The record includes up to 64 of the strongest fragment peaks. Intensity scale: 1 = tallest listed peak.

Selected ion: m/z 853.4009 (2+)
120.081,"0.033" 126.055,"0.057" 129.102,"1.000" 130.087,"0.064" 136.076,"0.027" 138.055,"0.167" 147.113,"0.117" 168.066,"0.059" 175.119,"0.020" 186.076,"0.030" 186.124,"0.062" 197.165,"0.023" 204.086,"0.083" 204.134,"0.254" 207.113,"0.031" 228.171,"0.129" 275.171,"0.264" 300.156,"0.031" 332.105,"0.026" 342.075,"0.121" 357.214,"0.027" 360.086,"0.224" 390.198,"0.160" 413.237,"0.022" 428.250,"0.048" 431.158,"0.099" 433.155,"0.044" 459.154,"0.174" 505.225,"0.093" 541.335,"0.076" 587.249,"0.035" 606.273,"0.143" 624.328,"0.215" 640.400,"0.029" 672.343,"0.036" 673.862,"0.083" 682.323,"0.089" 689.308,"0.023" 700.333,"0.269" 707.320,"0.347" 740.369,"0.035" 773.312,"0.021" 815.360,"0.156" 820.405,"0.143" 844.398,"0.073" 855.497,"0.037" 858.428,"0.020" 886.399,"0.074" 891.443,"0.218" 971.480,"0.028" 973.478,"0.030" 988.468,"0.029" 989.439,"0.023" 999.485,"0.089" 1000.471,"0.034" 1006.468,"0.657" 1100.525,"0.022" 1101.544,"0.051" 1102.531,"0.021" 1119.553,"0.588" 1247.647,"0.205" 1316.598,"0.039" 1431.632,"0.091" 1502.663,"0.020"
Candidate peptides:
#1 C[+39.9949]SEVKIDAITTDDAGK, 70%
#2 another sequence or form, 30%
Neutral mass: 1704.787 Da
Marked peaks: 147.11 is y_1+ | 204.13 is y_2+ | 275.17 is y_3+ | 390.20 is y_4+ | 505.23 is y_5+ | 606.27 is y_6+ | 707.32 is y_7+ | 820.41 is y_8+ | 891.44 is y_9+ | 1006.47 is y_10+ | 1119.55 is y_11+ | 1247.65 is y_12+ | 624.33 is y_12++ | 673.86 is y_13++ | 360.09 is b_3+ | 459.15 is b_4+ | 587.25 is b_5+ | 700.33 is b_6+ | 815.36 is b_7+ | 886.40 is b_8+ | 999.49 is b_9+ | 1100.53 is b_10+ | 1316.60 is b_12+ | 1431.63 is b_13+ | 1502.66 is b_14+ | 129.10 is y_1-H2O+ | 130.09 is y_1-NH3+ | 186.12 is y_2-H2O+ | 689.31 is y_7-H2O+ | 989.44 is y_10-NH3+ | 1101.54 is y_11-H2O+ | 1102.53 is y_11-NH3+ | 342.08 is b_3-H2O+ | 682.32 is b_6-H2O+ | 431.16 is a_4+ | 672.34 is a_6+ | 971.48 is a_9+ | 844.40 is prec-H2O++ | 228.17 is int VK | 300.16 is int IDA | 357.21 is int EVK | 413.24 is int IDAI | 428.25 is int KIDA | 433.16 is int TTDD

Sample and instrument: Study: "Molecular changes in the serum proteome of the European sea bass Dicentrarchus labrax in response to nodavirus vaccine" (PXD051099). Source organism: Dicentrarchus labrax. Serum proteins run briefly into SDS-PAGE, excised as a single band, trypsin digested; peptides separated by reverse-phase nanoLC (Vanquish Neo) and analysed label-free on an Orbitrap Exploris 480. The sample: material: blood serum. Cleaved with trypsin. What were the spectra measured on? Orbitrap Exploris 480.